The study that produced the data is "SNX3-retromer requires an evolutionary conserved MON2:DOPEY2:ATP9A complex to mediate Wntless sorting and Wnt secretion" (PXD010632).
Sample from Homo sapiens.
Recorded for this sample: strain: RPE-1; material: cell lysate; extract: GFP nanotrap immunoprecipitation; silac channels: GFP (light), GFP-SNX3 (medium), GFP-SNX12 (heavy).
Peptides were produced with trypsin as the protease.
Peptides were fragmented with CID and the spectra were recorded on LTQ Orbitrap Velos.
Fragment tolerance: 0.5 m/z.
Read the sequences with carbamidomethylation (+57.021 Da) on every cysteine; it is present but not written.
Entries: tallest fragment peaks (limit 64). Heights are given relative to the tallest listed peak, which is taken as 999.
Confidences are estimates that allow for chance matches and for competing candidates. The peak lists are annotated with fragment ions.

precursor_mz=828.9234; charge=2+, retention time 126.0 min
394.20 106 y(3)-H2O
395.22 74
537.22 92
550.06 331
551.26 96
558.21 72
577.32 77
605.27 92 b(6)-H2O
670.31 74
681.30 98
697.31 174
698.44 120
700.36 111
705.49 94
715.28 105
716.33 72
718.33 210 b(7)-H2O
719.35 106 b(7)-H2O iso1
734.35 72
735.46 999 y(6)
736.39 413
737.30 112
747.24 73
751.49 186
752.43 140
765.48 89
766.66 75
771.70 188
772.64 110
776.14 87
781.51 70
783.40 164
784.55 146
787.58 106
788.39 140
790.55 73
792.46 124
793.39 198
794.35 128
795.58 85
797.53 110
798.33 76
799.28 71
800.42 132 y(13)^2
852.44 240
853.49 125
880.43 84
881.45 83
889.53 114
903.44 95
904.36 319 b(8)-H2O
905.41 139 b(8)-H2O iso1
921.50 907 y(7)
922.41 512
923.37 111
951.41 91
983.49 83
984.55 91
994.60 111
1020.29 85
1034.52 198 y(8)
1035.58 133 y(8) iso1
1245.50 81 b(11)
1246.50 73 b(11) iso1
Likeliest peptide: GTADDYLWPLIQEK(+8.01)
Match confidence: fairly confident, 90%
Chemical formula: C70[13C]6H113N15[15N]2O24 | Matched intensity: 35% | Source protein: SWI/SNF-related matrix-associated actin-dependent regulator of chromatin subfamily A-like protein 1 (SMARCAL1, Q9NZC9) | Location: 836-849